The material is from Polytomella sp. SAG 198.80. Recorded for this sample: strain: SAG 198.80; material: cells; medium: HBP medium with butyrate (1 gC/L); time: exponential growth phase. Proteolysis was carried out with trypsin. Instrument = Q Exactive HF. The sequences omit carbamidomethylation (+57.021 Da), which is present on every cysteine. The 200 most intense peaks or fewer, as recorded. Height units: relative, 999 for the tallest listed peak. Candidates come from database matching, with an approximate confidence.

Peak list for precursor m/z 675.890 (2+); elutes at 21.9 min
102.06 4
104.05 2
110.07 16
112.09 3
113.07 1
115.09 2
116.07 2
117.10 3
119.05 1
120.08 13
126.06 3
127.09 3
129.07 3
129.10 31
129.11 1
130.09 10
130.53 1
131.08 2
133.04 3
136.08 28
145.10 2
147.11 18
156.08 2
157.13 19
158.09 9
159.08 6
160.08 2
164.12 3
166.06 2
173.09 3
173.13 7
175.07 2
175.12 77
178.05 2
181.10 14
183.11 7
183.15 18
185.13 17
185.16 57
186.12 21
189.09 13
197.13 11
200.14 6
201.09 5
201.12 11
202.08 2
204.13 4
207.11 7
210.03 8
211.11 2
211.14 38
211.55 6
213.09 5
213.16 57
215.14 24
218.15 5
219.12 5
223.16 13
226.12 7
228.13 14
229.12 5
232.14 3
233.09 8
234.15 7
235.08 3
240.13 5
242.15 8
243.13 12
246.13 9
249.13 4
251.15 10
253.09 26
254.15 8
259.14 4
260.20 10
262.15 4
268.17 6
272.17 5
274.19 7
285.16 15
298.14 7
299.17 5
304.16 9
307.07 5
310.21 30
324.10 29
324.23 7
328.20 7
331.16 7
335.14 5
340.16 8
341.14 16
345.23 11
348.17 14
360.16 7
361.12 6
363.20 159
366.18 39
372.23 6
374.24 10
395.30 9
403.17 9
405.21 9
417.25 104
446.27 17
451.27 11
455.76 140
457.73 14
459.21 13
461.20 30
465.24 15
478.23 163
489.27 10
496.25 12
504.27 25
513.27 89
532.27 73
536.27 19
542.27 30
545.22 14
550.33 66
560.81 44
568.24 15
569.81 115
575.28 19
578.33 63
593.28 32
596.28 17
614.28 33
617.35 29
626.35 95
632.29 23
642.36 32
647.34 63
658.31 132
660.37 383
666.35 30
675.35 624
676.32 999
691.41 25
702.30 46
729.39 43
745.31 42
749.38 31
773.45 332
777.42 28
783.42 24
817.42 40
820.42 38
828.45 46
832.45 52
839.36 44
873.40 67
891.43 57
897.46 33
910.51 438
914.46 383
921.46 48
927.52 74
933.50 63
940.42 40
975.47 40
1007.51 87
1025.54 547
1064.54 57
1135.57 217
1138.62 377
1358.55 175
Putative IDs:
#1 VLIDHIKDLER [0.99]
Elemental formula: C60H103N17O18
Share of listed intensity explained: 40%
Bond coverage: 10 of 10
Protein: Clathrin heavy chain (PPAR00522_LOCUS12783, A0A7S0V4E8)
Location: 1090-1100
Order not shown by the fragments: none
Fragment assignments: {"102.06": "immonium E", "110.07": "immonium H", "112.09": "immonium R-NH3", "129.11": "immonium R", "158.09": "y1-NH3", "175.12": "y1", "185.16": "a2", "201.12": "int(ID-CO)", "213.16": "b2", "215.14": "int(LE-CO)", "223.16": "int(HI-CO)", "229.12": "int(ID)", "243.13": "int(LE)", "251.15": "int(HI)", "253.09": "int(DH)", "304.16": "y2", "366.18": "int(IDH)", "417.25": "y3", "455.76": "y7^2", "504.27": "y8-H2O^2", "513.27": "y8^2", "532.27": "y4", "550.33": "a5", "560.81": "y9-H2O^2", "569.81": "y9^2", "578.33": "b5", "617.35": "y10-H2O^2", "626.35": "y10^2", "642.36": "y5-H2O", "660.37": "y5", "691.41": "b6", "773.45": "y6", "910.51": "y7", "1025.54": "y8", "1138.62": "y9"}